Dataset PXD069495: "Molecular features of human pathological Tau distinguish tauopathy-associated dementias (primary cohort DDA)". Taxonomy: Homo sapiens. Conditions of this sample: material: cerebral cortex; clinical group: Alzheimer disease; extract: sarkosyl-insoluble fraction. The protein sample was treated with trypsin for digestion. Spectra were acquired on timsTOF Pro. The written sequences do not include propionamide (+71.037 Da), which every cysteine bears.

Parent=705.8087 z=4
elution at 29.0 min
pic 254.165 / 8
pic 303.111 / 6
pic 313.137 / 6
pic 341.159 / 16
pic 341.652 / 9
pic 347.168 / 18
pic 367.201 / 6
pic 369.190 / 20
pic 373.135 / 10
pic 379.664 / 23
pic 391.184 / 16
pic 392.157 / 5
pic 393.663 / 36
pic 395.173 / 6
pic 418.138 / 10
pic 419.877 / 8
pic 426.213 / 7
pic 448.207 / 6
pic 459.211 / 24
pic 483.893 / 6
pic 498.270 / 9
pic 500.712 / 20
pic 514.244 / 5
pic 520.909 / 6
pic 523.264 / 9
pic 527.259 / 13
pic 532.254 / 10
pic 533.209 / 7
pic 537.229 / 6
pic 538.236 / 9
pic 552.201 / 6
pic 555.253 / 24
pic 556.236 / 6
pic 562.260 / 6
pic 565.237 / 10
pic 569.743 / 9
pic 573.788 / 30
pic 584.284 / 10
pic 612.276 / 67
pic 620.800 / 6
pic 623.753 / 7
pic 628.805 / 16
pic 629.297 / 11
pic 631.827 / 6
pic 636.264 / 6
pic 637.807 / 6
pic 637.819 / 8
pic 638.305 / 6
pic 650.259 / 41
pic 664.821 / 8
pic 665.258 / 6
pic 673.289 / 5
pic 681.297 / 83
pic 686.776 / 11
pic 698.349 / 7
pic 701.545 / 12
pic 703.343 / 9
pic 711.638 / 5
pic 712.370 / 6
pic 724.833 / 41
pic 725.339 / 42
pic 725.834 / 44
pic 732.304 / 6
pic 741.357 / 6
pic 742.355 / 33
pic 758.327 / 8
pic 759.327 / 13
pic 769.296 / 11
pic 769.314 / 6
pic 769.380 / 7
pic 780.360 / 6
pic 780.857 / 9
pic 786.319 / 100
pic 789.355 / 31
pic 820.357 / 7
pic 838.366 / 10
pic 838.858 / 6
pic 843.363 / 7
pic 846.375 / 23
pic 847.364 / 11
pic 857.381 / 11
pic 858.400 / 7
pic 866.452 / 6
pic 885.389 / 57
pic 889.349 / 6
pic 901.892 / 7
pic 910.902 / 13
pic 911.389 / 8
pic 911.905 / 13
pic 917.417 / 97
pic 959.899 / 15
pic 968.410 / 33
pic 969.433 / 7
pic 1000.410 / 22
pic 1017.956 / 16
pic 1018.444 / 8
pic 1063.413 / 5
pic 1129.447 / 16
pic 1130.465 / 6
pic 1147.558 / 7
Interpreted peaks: 347.168 -> y3 +N(+0.98)GR, 650.259 -> y5 +CE, 820.357 -> y7 +GI, 917.417 -> y8 +P, 459.211 -> y8(2+), 523.264 -> y9(2+) +K, 573.788 -> y10(2+) +T, 637.807 -> y11(2+) +Q, 724.833 -> y12(2+) +C, 789.355 -> y13(2+) +E, 846.375 -> y14(2+) +N, 910.902 -> y15(2+) +E, 968.410 -> y16(2+) +D, 1017.956 -> y17(2+) +V, 254.165 -> b2 +RP, 369.190 -> b3 +D, 426.213 -> b4 +G, 555.253 -> b5 +E, 612.276 -> b6 +G, 786.319 -> b7 +C, 393.663 -> b7(2+), 885.389 -> b8 +V, 1000.410 -> b9 +D, 500.712 -> b9(2+), 1129.447 -> b10 +E, 565.237 -> b10(2+), 686.776 -> b12(2+) +NE, 514.244 -> y9-H2O(2+), 628.805 -> y11-H2O(2+), 629.297 -> y11-NH3(2+), 780.360 -> y13-H2O(2+), 780.857 -> y13-NH3(2+), 901.892 -> y15-H2O(2+), 959.899 -> y16-NH3(2+), 538.236 -> b5-NH3, 769.296 -> b7-NH3, 556.236 -> b10-H2O(2+), 527.259 -> a5, 758.327 -> a7, 701.545 -> p-NH3(4+), 303.111 -> CQ internal, 373.135 -> ENE internal, 418.138 -> NEC internal, 532.254 -> CQTK internal, 638.305 -> y11(2+) iso1, 725.339 -> y12(2+) iso1, 725.834 -> y12(2+) iso2
Peptide call: RPDGEGCVDENECQTKPGICEN(+0.98)GR - fairly confident, 95%
Modifications: deamidation on N22
Formula: C110H178N36O45S3
Precursor mass error: +5.2 ppm
Protein: Fibrillin-1 (FBN1, P35555)
Residues: 2283-2306
Precursor neutral mass: 2819.206 Da
Residues the ladder does not order: R1-P2, G18-I19, C20-E21, N22-R24